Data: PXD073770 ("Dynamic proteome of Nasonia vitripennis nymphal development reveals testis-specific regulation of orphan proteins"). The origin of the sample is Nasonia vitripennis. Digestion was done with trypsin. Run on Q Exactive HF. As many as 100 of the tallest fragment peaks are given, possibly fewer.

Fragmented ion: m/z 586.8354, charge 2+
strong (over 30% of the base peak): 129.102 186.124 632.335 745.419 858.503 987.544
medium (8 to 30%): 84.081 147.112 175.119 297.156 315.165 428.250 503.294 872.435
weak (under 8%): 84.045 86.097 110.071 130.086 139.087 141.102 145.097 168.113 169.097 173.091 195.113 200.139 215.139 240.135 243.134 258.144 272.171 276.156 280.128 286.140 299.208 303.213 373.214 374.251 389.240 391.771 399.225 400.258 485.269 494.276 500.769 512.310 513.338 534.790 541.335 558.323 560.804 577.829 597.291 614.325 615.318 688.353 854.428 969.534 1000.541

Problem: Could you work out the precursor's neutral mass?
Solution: 1171.656 Da = 2 × (m/z − 1.00728).

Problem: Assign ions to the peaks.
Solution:
84.045 → Imm-E-H2O
84.081 → Imm-K-NH3
86.097 → Imm-L/I
168.113 → b2-H2O
169.097 → b2-NH3
175.119 → y1
186.124 → b2
200.139 → AK internal
215.139 → EL-CO internal
240.135 → KE-H2O internal
243.134 → EL internal
258.144 → KE internal
297.156 → b3-H2O
303.213 → y2
315.165 → b3
373.214 → y6²⁺
374.251 → y3
400.258 → a4
428.250 → b4
485.269 → y8-H2O²⁺
494.276 → y8²⁺
503.294 → y4
513.338 → a5
541.335 → b5
558.323 → y9²⁺
577.829 → prec-H2O²⁺
614.325 → y5-H2O
632.335 → y5
745.419 → y6
858.503 → y7
969.534 → y8-H2O
987.544 → y8

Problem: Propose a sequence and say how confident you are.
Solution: GKELLEEAKR - almost certain, 99%

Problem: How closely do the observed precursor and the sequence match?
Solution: Compared with the calculated m/z (586.8353), the error amounts to +0.1 ppm.

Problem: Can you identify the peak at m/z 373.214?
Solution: Assignment for m/z 373.214: y6²⁺, i.e. the last 6 residues (LEEAKR), charge 2+.

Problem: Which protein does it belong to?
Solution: Endophilin-A (A0A7M7GEB0), residues 170 to 179; number of other genes with the same peptide: 3.